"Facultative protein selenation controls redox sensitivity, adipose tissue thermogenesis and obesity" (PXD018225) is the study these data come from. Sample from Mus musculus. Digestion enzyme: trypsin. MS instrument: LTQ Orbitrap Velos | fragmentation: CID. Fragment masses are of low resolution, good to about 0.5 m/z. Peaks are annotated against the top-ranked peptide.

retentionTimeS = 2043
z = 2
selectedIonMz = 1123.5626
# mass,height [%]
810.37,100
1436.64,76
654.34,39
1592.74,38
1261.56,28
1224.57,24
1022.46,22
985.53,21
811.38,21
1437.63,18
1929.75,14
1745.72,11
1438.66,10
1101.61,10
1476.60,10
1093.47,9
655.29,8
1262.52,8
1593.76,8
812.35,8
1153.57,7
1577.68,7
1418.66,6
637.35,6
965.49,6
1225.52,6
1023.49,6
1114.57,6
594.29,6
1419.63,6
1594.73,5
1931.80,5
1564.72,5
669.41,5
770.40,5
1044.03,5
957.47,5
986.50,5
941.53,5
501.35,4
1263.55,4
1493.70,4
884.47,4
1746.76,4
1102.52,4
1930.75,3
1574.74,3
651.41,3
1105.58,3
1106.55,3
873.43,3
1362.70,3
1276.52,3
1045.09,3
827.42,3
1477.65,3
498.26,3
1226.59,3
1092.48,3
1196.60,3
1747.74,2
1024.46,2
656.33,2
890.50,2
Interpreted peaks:
b3: 501.35
b5-18: 651.41
y5: 654.34
y5 13C: 655.29
b5: 669.41
b6: 770.40
y7: 810.37
y7 13C: 811.38
b7: 827.42
y18^2: 873.43
b8: 884.47
a9: 957.47
y20^2: 965.49
b9: 985.53
b9 13C: 986.50
y9: 1022.46
y9 13C: 1023.49
y10: 1093.47
prec-18^2: 1114.57
b11: 1153.57
a12: 1196.60
b12: 1224.57
b12 13C: 1225.52
y12: 1261.56
y12 13C: 1262.52
y13: 1362.70
b14-18: 1418.66
b14: 1436.64
b14 13C: 1437.63
y15: 1476.60
y15 13C: 1477.65
b15: 1493.70
b16-18: 1574.74
y16: 1577.68
b16: 1592.74
b16 13C: 1593.76
y18: 1745.72
y18 13C: 1746.76
y20: 1929.75
y20 13C: 1930.75
Peptide matches:
1. [TMT6plex]-SPSPATGGTPAAPDGVPPC[Nethylmaleimide]GR (0.99)
PTMs: a TMT 6/10/11-plex tag on the N-terminus and N-ethylmaleimide on C19; Theoretical neutral mass: 2245.1000 Da; Explained intensity: 84%; Protein: Beta-3 adrenergic receptor (Adrb3, P25962); Residues: 254-274; Measured neutral mass: 2245.111 Da